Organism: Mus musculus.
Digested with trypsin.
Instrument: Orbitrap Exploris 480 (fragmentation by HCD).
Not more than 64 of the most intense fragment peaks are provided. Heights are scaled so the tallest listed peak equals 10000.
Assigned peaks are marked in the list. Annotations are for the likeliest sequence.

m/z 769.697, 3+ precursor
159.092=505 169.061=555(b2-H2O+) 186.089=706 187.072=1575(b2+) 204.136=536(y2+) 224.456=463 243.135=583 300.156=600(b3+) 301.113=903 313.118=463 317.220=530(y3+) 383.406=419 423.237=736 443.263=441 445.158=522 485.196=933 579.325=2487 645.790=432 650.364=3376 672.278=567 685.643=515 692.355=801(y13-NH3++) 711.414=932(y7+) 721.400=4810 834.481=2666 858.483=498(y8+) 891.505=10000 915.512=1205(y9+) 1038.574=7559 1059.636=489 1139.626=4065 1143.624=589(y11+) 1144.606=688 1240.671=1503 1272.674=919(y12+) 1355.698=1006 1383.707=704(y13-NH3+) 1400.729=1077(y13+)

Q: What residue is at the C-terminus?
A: The residue is lysine (K).

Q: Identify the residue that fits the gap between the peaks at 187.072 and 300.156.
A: The match is leucine or isoleucine (L/I): gap 113.084, residue mass 113.084.

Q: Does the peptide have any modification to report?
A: No, none to report.

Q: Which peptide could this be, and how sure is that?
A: GEIEEDAYQEDLGFSLGHLGK
ID confidence: 99%
Alternatives: nothing close